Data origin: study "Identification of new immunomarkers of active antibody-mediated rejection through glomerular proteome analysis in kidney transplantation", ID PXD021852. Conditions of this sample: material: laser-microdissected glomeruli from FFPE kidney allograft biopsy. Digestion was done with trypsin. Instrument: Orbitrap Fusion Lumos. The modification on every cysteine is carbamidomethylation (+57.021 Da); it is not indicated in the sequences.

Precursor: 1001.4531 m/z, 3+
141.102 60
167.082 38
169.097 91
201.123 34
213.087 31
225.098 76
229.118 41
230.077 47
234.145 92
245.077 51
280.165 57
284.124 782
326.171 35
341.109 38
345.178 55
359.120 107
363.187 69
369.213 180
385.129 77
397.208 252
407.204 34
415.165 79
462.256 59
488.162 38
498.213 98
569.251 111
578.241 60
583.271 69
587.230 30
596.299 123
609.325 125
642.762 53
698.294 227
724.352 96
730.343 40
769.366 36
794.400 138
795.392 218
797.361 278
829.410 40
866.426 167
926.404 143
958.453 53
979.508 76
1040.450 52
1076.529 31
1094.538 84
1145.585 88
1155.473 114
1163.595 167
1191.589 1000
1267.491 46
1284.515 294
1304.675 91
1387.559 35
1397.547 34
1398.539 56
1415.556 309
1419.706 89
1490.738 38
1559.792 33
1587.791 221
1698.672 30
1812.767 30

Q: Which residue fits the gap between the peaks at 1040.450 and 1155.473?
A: Gap: 115.023 | Match: aspartate (D) | Residue mass: 115.027

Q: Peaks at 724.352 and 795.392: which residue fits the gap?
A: The separation is 71.040, consistent with alanine (A) at residue mass 71.037.

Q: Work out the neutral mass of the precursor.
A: A neutral mass of 3001.337 Da follows from (m/z − 1.00728) × 3.

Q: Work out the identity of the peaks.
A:
234.145 → y2
363.187 → y3
462.256 → y4
609.325 → y5
724.352 → y6
795.392 → y7
866.426 → y8
979.508 → y9
1094.538 → y10
1191.589 → y11
596.299 → y11 2+
1304.675 → y12
1419.706 → y13
1490.738 → y14
1587.791 → y15
794.400 → y15 2+
225.098 → b2
385.129 → b3
498.213 → b4
569.251 → b5
698.294 → b6
797.361 → b7
926.404 → b8
1040.450 → b9
1155.473 → b10
578.241 → b10 2+
1284.515 → b11
642.762 → b11 2+
1415.556 → b12
1698.672 → b15
345.178 → y3-H2O
1076.529 → y10-H2O
1267.491 → b11-NH3
1397.547 → b12-H2O
1398.539 → b12-NH3
769.366 → a7
1387.559 → a12
141.102 → int(PA-CO)
169.097 → int(PA)
201.123 → int(EV-CO)
213.087 → int(PS(fo))
229.118 → int(EV)
230.077 → int(ND)
245.077 → int(DE)
284.124 → int(PAD)
326.171 → int(DLP)
341.109 → int(END-H2O)
359.120 → int(END)
397.208 → int(PADL)
415.165 → int(MPAD)
488.162 → int(ENDE)
583.271 → int(PS(fo)LAAD)

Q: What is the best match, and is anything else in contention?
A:
1. SHCIAEVENDEMPADLPS(fo)LAADFVESK, high, 90%